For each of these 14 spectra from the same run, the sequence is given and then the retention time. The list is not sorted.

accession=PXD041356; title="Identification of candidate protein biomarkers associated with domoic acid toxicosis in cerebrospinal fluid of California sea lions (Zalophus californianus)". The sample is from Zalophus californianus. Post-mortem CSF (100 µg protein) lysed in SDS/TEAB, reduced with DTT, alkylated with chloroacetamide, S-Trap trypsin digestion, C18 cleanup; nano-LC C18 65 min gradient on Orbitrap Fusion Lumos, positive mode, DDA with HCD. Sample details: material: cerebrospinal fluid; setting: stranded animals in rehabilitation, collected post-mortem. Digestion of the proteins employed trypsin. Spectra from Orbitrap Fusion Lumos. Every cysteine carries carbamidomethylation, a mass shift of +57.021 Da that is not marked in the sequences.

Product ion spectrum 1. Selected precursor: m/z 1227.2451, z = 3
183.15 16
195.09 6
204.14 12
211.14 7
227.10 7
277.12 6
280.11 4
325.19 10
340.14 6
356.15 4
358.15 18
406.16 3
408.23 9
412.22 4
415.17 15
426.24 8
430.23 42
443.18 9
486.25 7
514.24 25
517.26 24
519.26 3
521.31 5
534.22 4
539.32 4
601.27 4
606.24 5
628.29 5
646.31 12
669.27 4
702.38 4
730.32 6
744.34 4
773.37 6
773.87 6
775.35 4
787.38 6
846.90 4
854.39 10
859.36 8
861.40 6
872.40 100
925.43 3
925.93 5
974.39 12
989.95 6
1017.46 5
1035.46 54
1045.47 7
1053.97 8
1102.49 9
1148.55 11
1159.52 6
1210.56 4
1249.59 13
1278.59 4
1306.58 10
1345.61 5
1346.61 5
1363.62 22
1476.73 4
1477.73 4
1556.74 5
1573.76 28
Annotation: 183.15 PI-CO internal, 195.09 GH internal, 204.14 y2, 211.14 PI internal, 227.10 PE internal, 277.12 FE internal, 325.19 PIN internal, 340.14 b3-H2O, 356.15 PEE internal, 358.15 b3, 406.16 FEE internal, 412.22 y4-H2O, 415.17 b4, 426.24 PINT internal, 430.23 y4, 443.18 PEES internal, 486.25 a5, 514.24 b5, 517.26 y5, 534.22 FEEQ internal, 539.32 PINTI internal, 601.27 b6, 628.29 y6-H2O, 646.31 y6, 669.27 PEESPE internal, 730.32 b7, 775.35 y7, 787.38 b15^2, 854.39 y8-H2O, 859.36 b8, 872.40 y8, 925.43 b17^2, 925.93 b17^2+i, 974.39 b9, 989.95 b18^2, 1017.46 y9-H2O, 1035.46 y9, 1045.47 b19-NH3^2, 1053.97 b19^2, 1102.49 b10, 1148.55 y10, 1249.59 y11, 1306.58 b12, 1346.61 y12-NH3, 1476.73 y13, 1477.73 y13+i, 1556.74 y14-NH3
Top hit: YGHGVSEEDKGFGPIFEEQPINTIYPEESPEGK
Estimated confidence: high, 99%
tR = 64.8 min

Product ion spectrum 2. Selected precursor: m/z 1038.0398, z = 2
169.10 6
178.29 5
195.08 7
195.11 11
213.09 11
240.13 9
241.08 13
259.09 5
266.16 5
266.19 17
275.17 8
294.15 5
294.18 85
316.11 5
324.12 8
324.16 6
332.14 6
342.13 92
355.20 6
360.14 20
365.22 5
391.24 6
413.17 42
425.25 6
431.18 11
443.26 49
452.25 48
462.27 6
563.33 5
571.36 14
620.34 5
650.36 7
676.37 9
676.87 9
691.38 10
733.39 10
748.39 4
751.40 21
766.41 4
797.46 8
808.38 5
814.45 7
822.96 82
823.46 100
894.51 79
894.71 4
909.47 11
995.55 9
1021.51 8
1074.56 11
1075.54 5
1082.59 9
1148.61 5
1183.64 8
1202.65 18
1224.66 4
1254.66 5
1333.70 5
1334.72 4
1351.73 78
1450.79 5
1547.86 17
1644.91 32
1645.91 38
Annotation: 169.10 AP internal, 195.11 PP internal, 240.13 PAA internal, 241.08 b2-H2O, 259.09 b2, 275.17 y3, 294.18 PPV internal, 324.16 PPE internal, 332.14 a3, 342.13 b3-H2O, 355.20 PEK internal, 360.14 b3, 365.22 APPV internal, 391.24 PPVP internal, 413.17 b4-H2O, 431.18 b4, 443.26 y5, 452.25 PPEK internal, 462.27 PPVPA internal, 563.33 PPVPAT internal, 571.36 y6, 676.37 y14^2, 676.87 y14^2+i, 797.46 y8, 814.45 y17-NH3^2, 822.96 y17^2, 823.46 y17^2+i, 894.51 y9, 995.55 y10, 1082.59 y11, 1183.64 y12, 1351.73 y14, 1547.86 y16, 1644.91 y17, 1645.91 y17+i
Top hit: (ac)-SETAPPVPATSTPPEKPAAGK
Estimated confidence: high, 99%
tR = 41.1 min

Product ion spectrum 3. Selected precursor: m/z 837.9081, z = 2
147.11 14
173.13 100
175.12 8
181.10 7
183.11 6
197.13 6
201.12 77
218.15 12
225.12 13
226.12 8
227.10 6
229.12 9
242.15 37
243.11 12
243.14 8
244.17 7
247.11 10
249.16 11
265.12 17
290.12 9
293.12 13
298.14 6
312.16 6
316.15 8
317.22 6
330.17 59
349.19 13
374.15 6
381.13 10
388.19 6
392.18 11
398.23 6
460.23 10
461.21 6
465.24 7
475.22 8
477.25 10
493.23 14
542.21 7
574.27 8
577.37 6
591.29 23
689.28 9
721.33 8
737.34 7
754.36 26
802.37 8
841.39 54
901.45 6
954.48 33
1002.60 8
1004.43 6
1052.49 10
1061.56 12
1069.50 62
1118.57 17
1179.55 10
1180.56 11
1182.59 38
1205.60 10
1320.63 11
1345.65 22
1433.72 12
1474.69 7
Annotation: 147.11 y1, 173.13 a2, 183.11 b2-H2O, 201.12 b2, 218.15 y2, 225.12 LE-H2O internal, 229.12 LD internal, 243.11 NQ internal, 243.14 LE internal, 265.12 EY-CO internal, 293.12 EY internal, 298.14 DLS-H2O internal, 312.16 b3-H2O, 316.15 DLS internal, 330.17 b3, 349.19 y3, 374.15 NQM internal, 392.18 YLD internal, 460.23 y4-NH3, 465.24 a4, 475.22 b4-H2O, 477.25 y4, 493.23 b4, 591.29 y5, 737.34 y6-NH3, 754.36 y6, 841.39 y7, 954.48 y8, 1069.50 y9, 1180.56 b10-H2O, 1182.59 y10, 1345.65 y11, 1474.69 y12
Top hit: SLEYLDLSYNQMAK
Estimated confidence: high, 99%
Apparently also in the isolation window: LQLDSPEDAEFIVAK [z=2] - 242.15 b2, 317.22 y3, 577.37 y5, 1118.57 y10, 1205.60 y11, 1320.63 y12, 1433.72 y13
tR = 64.4 min

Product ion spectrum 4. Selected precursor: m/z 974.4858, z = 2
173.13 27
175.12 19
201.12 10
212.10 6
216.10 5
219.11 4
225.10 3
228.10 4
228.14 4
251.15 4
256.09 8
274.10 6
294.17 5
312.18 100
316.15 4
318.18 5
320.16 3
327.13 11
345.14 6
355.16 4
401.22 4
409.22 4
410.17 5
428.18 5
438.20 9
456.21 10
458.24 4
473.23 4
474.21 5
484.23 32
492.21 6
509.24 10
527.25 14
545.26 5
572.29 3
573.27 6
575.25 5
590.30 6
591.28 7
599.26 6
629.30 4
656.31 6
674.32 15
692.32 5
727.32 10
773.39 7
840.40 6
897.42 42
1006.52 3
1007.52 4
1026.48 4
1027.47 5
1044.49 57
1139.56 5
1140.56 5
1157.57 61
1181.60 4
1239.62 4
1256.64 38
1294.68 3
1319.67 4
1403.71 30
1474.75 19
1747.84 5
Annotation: 173.13 a2, 175.12 y1, 201.12 b2, 219.11 AF internal, 256.09 DGT-H2O internal, 274.10 DGT internal, 294.17 y2-H2O, 312.18 y2, 316.15 b3, 318.18 AFV internal, 320.16 TAF internal, 345.14 DGTA internal, 355.16 b4-H2O, 456.21 b5-H2O, 484.23 y4, 527.25 b6-H2O, 545.26 b6, 599.26 y5, 674.32 b7-H2O, 692.32 b7, 727.32 y6, 773.39 b8-H2O, 840.40 y7, 897.42 y8, 1026.48 y9-H2O, 1027.47 y9-NH3, 1044.49 y9, 1139.56 y10-H2O, 1140.56 y10-H2O+i, 1157.57 y10, 1239.62 y11-NH3, 1256.64 y11, 1403.71 y12, 1474.75 y13, 1747.84 y16
Top hit: TVDGTAFVIFGIQDGDHR
Estimated confidence: high, 99%
tR = 68.2 min

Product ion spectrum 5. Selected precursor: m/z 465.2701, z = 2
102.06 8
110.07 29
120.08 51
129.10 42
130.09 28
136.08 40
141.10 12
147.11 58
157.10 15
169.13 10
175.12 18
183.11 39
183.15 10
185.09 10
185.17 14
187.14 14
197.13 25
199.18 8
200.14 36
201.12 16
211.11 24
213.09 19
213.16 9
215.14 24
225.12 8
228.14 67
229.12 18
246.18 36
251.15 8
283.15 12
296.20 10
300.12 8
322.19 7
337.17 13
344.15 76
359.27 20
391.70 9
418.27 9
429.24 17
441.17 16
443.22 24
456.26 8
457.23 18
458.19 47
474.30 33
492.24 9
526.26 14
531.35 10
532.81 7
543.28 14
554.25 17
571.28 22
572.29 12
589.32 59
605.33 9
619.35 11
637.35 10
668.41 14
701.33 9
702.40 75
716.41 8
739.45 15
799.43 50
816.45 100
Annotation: 129.10 y1-H2O, 130.09 y1-NH3, 147.11 y1, 185.17 LV-CO internal, 200.14 a2, 201.12 ID-CO internal, 211.11 b2-NH3, 213.16 LV internal, 228.14 b2, 229.12 ID internal, 246.18 y2, 344.15 IDD internal, 359.27 y3, 443.22 DDLV internal, 456.26 prec-H2O^2, 457.23 IDDL internal, 458.19 NIDD internal, 474.30 y4, 543.28 a5, 554.25 b5-NH3, 571.28 b5, 572.29 y5-NH3, 589.32 y5, 702.40 y6, 799.43 y7-NH3, 816.45 y7
Top hit: INIDDLVK
Estimated confidence: high, 99%
tR = 56.5 min

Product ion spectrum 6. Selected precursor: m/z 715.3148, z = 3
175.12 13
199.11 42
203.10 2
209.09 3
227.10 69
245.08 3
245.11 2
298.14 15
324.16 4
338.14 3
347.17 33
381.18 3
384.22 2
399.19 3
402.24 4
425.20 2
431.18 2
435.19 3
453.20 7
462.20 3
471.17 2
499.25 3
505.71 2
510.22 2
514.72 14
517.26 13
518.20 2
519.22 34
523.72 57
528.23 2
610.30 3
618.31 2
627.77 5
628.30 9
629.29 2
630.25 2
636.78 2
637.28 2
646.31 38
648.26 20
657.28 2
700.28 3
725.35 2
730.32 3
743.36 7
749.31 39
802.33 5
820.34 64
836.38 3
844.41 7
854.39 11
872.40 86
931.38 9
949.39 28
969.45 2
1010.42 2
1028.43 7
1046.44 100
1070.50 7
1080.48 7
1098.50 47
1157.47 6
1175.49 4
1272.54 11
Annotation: 175.12 y1, 199.11 b2-NH3, 209.09 EP-H2O internal, 227.10 EP internal, 245.08 DE internal, 298.14 PEA internal, 324.16 PEP internal, 347.17 y3, 384.22 b4-H2O, 399.19 PEAT internal, 402.24 b4, 431.18 SVDE internal, 453.20 EPEP internal, 462.20 y4, 471.17 DEPE internal, 499.25 b5-H2O, 514.72 y10-H2O^2, 517.26 b5, 519.22 y5, 523.72 y10^2, 528.23 PEATE internal, 618.31 a6, 627.77 y12-H2O^2, 628.30 b6-H2O, 630.25 y6-H2O, 636.78 y12^2, 637.28 y12^2+i, 646.31 b6, 648.26 y6, 725.35 b7-H2O, 743.36 b7, 749.31 y7, 802.33 y8-H2O, 820.34 y8, 844.41 a8, 854.39 b8-H2O, 872.40 b8, 931.38 y9-H2O, 949.39 y9, 969.45 b9, 1028.43 y10-H2O, 1046.44 y10, 1070.50 a10, 1080.48 b10-H2O, 1098.50 b10, 1157.47 y11-H2O, 1175.49 y11, 1272.54 y12
Top hit: KSSVDEPEPEPEATEGDGDR
Estimated confidence: high, 99%
tR = 30.4 min

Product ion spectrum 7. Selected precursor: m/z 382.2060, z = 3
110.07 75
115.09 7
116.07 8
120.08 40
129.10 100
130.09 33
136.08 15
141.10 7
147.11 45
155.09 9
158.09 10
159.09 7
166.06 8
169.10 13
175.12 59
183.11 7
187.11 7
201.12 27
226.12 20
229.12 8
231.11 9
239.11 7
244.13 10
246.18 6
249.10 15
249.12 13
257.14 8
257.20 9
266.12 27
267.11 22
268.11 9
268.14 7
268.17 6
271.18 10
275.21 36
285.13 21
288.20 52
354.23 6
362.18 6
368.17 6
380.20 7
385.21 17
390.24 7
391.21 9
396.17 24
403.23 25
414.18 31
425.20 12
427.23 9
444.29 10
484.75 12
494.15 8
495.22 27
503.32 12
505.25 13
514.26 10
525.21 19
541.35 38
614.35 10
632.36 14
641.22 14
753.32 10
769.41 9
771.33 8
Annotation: 110.07 imm. H, 120.08 imm. F, 129.10 y1-H2O, 130.09 y1-NH3, 147.11 y1, 187.11 y3-NH3^2, 201.12 a2, 229.12 b2, 257.20 y2-H2O, 275.21 y2, 362.18 HEL-H2O internal, 380.20 HEL internal, 385.21 y6^2, 390.24 y3, 396.17 EFH-H2O internal, 414.18 EFH internal, 495.22 HELD internal, 503.32 y4, 514.26 y8-H2O^2, 614.35 y5-H2O, 632.36 y5, 769.41 y6
Top hit: VEFHELDKK
Estimated confidence: high, 99%
tR = 27.9 min

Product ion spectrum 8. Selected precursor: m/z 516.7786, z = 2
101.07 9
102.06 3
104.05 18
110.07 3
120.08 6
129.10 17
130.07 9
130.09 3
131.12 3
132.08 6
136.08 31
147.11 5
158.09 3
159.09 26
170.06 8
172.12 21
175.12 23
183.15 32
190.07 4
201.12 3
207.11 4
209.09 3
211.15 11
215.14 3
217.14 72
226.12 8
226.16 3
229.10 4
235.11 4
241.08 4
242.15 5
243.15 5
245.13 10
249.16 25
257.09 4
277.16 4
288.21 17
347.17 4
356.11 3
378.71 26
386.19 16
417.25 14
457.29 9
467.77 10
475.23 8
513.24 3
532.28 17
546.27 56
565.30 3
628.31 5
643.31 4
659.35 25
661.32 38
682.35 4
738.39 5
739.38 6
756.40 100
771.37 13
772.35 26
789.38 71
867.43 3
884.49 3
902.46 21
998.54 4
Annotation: 101.07 imm. Q, 136.08 imm. Y, 158.09 y1-NH3, 175.12 y1, 249.16 a2, 277.16 b2, 347.17 y3, 378.71 y7^2, 475.23 y4, 546.27 y5, 659.35 y6, 738.39 y7-H2O, 739.38 y7-NH3, 756.40 y7
Top hit: LYPIAQGDR
Estimated confidence: high, 99%
tR = 37.2 min

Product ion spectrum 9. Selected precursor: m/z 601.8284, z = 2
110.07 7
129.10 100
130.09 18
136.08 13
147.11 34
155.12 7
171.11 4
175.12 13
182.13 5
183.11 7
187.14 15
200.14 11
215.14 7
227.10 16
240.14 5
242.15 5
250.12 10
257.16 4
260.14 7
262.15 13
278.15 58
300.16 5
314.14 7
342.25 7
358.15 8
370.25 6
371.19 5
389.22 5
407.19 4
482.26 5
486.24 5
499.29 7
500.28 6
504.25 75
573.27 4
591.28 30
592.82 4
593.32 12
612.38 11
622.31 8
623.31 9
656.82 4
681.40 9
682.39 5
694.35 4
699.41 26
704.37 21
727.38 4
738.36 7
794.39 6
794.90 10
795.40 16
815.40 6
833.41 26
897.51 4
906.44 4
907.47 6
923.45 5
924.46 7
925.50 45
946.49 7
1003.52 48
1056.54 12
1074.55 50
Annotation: 129.10 y1-H2O, 130.09 y1-NH3, 147.11 y1, 171.11 GL internal, 182.13 b2-H2O, 183.11 b2-NH3, 200.14 b2, 227.10 PE internal, 240.14 b3-NH3, 242.15 AGL internal, 257.16 b3, 260.14 y2-H2O, 278.15 y2, 300.16 GLE internal, 314.14 SPE internal, 342.25 a4, 358.15 PEM internal, 370.25 b4, 371.19 AGLE internal, 407.19 y3, 482.26 b5-NH3, 486.24 y4-H2O, 499.29 b5, 504.25 y4, 573.27 y5-H2O, 591.28 y5, 592.82 prec-H2O^2, 593.32 prec-NH3^2, 612.38 b6, 681.40 b7-H2O, 699.41 b7, 704.37 y6, 815.40 y7-H2O, 833.41 y7, 897.51 a9, 925.50 b9, 946.49 y8, 1003.52 y9, 1056.54 b10, 1074.55 y10
Top hit: KAGLELSPEMK
Estimated confidence: high, 99%
tR = 37.3 min

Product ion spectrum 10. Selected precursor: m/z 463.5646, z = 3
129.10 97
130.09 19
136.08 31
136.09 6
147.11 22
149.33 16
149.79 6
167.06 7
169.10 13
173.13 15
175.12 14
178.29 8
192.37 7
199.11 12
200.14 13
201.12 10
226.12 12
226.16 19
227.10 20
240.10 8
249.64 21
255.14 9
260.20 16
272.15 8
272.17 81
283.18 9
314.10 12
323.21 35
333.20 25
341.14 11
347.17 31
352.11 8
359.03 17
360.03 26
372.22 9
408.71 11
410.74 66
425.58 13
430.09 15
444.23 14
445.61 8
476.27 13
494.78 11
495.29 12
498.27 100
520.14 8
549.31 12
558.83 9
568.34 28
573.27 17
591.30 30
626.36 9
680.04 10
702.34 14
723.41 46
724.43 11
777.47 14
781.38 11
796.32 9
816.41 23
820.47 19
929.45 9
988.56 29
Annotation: 129.10 y1-H2O, 130.09 y1-NH3, 147.11 y1, 200.14 b2, 260.20 y2, 283.18 b3-CH4SO, 347.17 b3, 408.71 y7^2, 444.23 b4, 476.27 y4, 573.27 b5, 591.30 y5, 702.34 y6-NH3, 816.41 y7
Top hit: KAM(ox)PEPQDSELK
Estimated confidence: high, 99%
tR = 24.3 min

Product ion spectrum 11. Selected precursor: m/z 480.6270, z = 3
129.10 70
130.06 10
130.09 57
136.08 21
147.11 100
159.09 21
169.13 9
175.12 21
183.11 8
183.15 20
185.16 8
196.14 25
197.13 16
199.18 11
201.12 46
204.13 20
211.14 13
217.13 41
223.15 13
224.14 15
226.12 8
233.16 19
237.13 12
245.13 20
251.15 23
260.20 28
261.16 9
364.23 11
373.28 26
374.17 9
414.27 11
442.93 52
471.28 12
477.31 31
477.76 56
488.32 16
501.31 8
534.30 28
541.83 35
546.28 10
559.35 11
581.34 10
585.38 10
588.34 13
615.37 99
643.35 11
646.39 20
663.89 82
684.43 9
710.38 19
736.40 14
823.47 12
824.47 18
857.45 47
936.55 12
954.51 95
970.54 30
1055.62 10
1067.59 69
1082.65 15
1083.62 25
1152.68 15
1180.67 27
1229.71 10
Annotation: 129.10 y1-H2O, 130.09 y1-NH3, 147.11 y1, 169.13 PV-CO internal, 183.15 a2, 197.13 PV internal, 211.14 b2, 217.13 PF-CO internal, 245.13 PF internal, 260.20 y2, 373.28 y3, 374.17 PFE internal, 442.93 y11^3, 471.28 y4-NH3, 477.31 y8^2, 534.30 b9^2, 541.83 y9^2, 615.37 y10^2, 643.35 PFELR internal, 663.89 y11^2, 684.43 y6, 1067.59 b9, 1082.65 y9, 1152.68 a10, 1180.67 b10
Top hit: IPFELRPVDLLK
Estimated confidence: high, 99%
tR = 68.5 min

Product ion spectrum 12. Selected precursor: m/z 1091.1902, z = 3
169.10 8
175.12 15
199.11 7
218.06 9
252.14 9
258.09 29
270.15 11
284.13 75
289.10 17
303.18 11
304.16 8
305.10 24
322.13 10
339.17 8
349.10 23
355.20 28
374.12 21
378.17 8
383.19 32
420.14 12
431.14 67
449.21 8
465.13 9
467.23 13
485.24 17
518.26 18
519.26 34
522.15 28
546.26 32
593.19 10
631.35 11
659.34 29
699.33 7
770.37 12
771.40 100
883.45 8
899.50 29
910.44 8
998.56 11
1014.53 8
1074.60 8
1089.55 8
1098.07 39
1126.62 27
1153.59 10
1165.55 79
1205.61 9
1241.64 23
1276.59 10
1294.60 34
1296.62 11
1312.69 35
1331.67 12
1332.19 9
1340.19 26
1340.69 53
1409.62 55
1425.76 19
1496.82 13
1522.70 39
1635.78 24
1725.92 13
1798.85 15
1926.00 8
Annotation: 175.12 y1, 252.14 APT-H2O internal, 270.15 APT internal, 289.10 CGA internal, 304.16 y2, 305.10 b2, 349.10 MCG internal, 420.14 MCGA internal, 465.13 b3, 485.24 PTASQ internal, 522.15 b4, 593.19 b5, 771.40 y6, 899.50 y7, 998.56 y8, 1089.55 y20-NH3^2, 1098.07 y20^2, 1126.62 y9, 1153.59 y21-NH3^2, 1205.61 y22^2, 1241.64 y10, 1312.69 y11, 1331.67 y25-NH3^2, 1340.19 y25^2, 1340.69 y25^2+i, 1425.76 y12, 1496.82 y13, 1725.92 y15, 1926.00 y17
Top hit: (ac)-MMCGAPTASQPATAETQAIADQVKPQLEER
Estimated confidence: high, 99%
tR = 68.4 min

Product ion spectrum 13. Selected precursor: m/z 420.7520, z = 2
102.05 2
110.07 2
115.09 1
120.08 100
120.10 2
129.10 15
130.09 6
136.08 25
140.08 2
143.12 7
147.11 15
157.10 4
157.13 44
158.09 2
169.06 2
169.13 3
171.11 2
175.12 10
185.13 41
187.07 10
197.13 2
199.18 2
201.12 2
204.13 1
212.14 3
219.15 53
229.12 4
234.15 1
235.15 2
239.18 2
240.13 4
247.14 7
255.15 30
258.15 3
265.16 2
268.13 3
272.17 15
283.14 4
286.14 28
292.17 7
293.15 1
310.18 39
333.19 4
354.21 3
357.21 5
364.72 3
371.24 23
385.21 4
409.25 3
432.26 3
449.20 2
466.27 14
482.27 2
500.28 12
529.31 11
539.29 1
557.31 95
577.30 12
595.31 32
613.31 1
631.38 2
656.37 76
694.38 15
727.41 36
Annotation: 102.05 imm. E, 129.10 VG-CO internal, 143.12 AV-CO internal, 157.10 VG internal, 157.13 a2, 158.09 y1-NH3, 169.06 GE-H2O internal, 169.13 VP-CO internal, 171.11 AV internal, 175.12 y1, 185.13 b2, 187.07 GE internal, 197.13 VP internal, 201.12 EV-CO internal, 229.12 EV internal, 255.15 y2-NH3, 268.13 VGE-H2O internal, 272.17 y2, 286.14 VGE internal, 354.21 y3-NH3, 371.24 y3, 385.21 VGEV internal, 482.27 y4-H2O, 500.28 y4, 539.29 y5-H2O, 557.31 y5, 656.37 y6, 727.41 y7
Top hit: LAVGEVPR
Estimated confidence: high, 99%
Apparently also in the isolation window: FVEGVYK [z=2] - 147.11 y1, 247.14 b2, 310.18 y2, 409.25 y3, 466.27 y4, 595.31 y5, 694.38 y6
tR = 36.9 min

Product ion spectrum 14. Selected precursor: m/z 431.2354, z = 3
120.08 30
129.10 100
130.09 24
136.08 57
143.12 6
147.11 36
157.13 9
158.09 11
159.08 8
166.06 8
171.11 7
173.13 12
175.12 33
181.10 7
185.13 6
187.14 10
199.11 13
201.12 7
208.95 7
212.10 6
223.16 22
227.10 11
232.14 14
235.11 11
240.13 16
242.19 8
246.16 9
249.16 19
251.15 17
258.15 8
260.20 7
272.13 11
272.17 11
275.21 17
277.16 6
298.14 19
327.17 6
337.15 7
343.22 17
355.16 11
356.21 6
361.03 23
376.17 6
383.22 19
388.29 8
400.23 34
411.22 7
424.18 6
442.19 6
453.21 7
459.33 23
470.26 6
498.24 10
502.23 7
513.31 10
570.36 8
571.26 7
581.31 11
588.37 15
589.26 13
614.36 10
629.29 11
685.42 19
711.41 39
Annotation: 120.08 imm. F, 129.10 y1-H2O, 130.09 y1-NH3, 147.11 y1, 240.13 b2-H2O, 258.15 b2, 275.21 y2, 298.14 PEA internal, 343.22 y6^2, 355.16 b3-H2O, 388.29 y3, 411.22 PEAL internal, 459.33 y4, 502.23 b4-H2O, 570.36 y5-H2O, 588.37 y5, 589.26 b5-H2O, 685.42 y6
Top hit: EKDFSPEALKK
Estimated confidence: high, 99%
Apparently also in the isolation window: KSDLHPTLPAGR [z=3] - 175.12 y1, 232.14 y2, 400.23 y4, 513.31 y5, 581.31 b5, 614.36 y6, 711.41 y7
tR = 29.3 min